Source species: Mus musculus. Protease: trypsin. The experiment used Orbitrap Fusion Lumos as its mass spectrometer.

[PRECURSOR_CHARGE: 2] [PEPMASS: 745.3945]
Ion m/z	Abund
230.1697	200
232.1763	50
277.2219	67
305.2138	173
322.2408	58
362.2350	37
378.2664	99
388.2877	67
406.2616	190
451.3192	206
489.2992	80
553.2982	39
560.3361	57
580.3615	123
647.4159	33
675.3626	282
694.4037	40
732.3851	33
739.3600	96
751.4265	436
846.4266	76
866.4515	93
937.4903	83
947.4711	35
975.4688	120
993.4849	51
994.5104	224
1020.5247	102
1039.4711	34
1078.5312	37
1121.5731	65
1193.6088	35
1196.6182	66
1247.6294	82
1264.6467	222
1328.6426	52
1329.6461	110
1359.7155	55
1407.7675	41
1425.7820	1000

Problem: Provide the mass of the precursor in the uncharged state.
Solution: 1488.774 Da, i.e. (m/z − 1.00728) × 2.

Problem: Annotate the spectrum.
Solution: 451.32 (y1+ +K(+304.21)) | 580.36 (y2+ +E) | 694.40 (y3+ +N) | 751.43 (y4+ +G) | 866.45 (y5+ +D) | 937.49 (y6+ +A) | 406.26 (b1+ +(+304.21)-T) | 553.30 (b2+ +M(+15.99)) | 739.36 (b4+ +AD) | 1039.47 (b7+ +GNE) | 1020.52 (y7-CH4SO+) | 489.30 (b2-CH4SO+) | 560.34 (b3-CH4SO+) | 675.36 (b4-CH4SO+) | 732.39 (b5-CH4SO+) | 846.43 (b6-CH4SO+) | 975.47 (b7-CH4SO+) | 378.27 (a1+) | 305.21 (whole tag)

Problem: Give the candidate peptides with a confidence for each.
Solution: (+304.21)-TM(+15.99)ADGNEK(+304.21)
Probability: 0.99

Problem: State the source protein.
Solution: 14-3-3 protein eta (Ywhah, P68510), residues 70 to 77.

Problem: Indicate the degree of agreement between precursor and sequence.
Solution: m/z (calc) = 745.3942; error = +0.3 ppm.